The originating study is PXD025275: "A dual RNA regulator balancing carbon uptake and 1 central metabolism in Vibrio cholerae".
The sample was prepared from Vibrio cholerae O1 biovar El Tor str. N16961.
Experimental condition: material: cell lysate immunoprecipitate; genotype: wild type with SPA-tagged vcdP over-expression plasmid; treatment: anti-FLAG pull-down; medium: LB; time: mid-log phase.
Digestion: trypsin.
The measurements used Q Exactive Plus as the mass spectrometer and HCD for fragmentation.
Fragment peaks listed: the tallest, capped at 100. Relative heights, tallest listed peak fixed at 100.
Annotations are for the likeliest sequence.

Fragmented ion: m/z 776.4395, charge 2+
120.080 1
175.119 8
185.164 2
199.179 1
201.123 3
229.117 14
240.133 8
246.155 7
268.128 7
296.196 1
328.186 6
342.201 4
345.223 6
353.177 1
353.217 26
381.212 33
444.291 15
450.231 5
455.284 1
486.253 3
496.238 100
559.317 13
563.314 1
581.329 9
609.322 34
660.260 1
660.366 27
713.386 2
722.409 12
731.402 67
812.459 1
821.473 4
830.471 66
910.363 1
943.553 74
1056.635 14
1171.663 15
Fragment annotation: 175.119 = y1+; 246.155 = y2+; 345.223 = y3+; 444.291 = y4+; 559.317 = y5+; 660.366 = y6+; 731.402 = y7+; 830.471 = y8+; 943.553 = y9+; 1056.635 = y10+; 1171.663 = y11+; 268.128 = b3+; 381.212 = b4+; 496.238 = b5+; 609.322 = b6+; 722.409 = b7+; 821.473 = b8+; 713.386 = y7-H2O+; 812.459 = y8-H2O+; 240.133 = a3+; 353.217 = a4+; 581.329 = a6+; 201.123 = int(ID-CO); 229.117 = int(ID); 328.186 = int(VID); 342.201 = int(IDI); 455.284 = int(IDIL)
Putative peptide: (-17.03)-QGVIDILVATDVVAR (99%)
Share of listed intensity explained: 97%
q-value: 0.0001
Protein's organism: Vibrio cholerae
Residues the ladder does not order: Q1-V3